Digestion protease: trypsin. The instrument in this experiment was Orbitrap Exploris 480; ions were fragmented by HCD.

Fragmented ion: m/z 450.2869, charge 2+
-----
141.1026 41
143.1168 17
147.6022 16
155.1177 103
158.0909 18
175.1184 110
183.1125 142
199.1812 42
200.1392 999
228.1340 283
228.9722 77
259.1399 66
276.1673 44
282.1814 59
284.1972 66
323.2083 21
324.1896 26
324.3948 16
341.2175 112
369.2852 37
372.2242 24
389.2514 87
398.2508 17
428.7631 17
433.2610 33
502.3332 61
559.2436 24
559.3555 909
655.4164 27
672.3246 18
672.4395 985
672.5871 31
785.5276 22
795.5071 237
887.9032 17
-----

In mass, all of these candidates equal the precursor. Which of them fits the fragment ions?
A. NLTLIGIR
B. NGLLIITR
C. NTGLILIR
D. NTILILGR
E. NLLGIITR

Pick E, NLLGIITR.

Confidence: firm, 99%
Peak labels:
m/z 158.0909: y1-NH3
m/z 175.1184: y1
m/z 200.1392: a2
m/z 228.1340: b2
m/z 259.1399: y2-NH3
m/z 276.1673: y2
m/z 284.1972: LLG internal
m/z 323.2083: b3-H2O
m/z 324.1896: b3-NH3
m/z 341.2175: b3
m/z 372.2242: y3-NH3
m/z 389.2514: y3
m/z 502.3332: y4
m/z 559.3555: y5
m/z 655.4164: y6-NH3
m/z 672.4395: y6
m/z 785.5276: y7